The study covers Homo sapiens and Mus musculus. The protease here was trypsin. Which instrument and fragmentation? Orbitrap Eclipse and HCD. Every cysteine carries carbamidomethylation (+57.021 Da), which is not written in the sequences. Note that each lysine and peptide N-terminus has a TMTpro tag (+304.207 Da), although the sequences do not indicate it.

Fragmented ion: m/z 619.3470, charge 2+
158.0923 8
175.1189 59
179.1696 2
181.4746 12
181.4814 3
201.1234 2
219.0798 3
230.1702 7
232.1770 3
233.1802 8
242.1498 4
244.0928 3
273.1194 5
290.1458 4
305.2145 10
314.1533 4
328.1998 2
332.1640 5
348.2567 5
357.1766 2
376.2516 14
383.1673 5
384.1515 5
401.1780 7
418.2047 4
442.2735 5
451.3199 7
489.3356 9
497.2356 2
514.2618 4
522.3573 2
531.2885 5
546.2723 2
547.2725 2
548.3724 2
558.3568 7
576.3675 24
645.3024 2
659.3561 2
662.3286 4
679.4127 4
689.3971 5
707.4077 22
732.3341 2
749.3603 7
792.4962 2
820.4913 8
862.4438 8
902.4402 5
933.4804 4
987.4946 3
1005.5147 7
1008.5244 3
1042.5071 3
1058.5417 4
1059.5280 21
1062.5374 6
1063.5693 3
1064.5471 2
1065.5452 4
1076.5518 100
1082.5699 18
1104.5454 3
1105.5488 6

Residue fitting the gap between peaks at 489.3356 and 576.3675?
The step is 87.0319; serine (S) has residue mass 87.0320 and matches it.

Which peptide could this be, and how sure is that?
1. ALSMLQDR, 99%

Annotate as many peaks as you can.
175.12 [y1]; 576.37 [b3]; 707.41 [b4]; 376.25 [b1]; 305.21 [tag ion]; 489.34 [b2]; 158.09 [y1-NH3]; 862.44 [y7]; 820.49 [b5]; 558.36 [b3-H2O]; 749.36 [y6]; 401.18 [y3-NH3]; 273.12 [y2-NH3]; 348.26 [a1]; 531.29 [y4]; 689.40 [b4-H2O]; 332.16 [internal LSM]; 662.33 [y5]; 314.15 [internal LSM-H2O]; 290.15 [y2]; 418.20 [y3]; 679.41 [a4]; 514.26 [y4-NH3]; 242.15 [internal LQ]; 244.09 [internal QD]; 219.08 [internal SM]; 1063.57 [b7]; 548.37 [a3]; 357.18 [internal LQD]; 645.30 [y5-NH3]; 792.50 [a5]; 201.12 [internal LS]; 732.33 [y6-NH3]

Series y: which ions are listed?
y1, y2, y3, y4, y5, y6 and y7.